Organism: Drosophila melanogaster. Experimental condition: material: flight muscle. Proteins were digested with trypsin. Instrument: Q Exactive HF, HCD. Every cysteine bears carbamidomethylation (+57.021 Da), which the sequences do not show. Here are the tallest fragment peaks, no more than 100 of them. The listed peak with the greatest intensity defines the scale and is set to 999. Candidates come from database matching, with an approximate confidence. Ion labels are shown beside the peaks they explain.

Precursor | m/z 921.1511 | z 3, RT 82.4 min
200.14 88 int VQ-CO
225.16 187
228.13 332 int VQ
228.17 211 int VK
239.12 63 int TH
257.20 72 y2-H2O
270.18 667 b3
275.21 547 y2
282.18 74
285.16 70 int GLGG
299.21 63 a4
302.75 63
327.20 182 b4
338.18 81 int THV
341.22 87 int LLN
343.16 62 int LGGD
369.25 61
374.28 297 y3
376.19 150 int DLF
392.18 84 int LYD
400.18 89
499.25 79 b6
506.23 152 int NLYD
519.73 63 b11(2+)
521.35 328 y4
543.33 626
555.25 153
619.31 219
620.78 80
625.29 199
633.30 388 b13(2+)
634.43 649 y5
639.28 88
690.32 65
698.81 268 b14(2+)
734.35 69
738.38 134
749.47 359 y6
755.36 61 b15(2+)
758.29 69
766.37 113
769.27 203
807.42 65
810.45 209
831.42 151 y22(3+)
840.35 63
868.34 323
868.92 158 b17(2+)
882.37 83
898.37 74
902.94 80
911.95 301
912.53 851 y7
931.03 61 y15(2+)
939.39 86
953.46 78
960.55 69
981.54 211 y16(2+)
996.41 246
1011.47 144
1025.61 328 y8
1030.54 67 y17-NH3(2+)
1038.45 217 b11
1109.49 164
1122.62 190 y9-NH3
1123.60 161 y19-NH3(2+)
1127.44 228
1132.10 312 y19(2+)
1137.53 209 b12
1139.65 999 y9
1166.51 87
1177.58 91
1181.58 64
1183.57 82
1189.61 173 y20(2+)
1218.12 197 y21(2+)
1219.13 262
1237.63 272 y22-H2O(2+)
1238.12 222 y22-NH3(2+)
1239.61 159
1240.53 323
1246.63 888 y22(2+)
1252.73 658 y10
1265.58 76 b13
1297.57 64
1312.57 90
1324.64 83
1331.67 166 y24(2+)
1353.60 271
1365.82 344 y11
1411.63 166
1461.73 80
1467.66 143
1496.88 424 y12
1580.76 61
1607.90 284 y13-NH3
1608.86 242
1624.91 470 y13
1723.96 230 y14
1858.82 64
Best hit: VGLGGDGEDTHVQMLLNLYDLFVKK
Posterior probability: 99%
Calculated monoisotopic mass: 2760.4157 Da
Precursor mass error: +5.7 ppm
Share of listed intensity explained: 66%
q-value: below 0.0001
Measured neutral mass: 2760.431 Da
Residues whose order the peaks leave open: G2-L3, G7-D9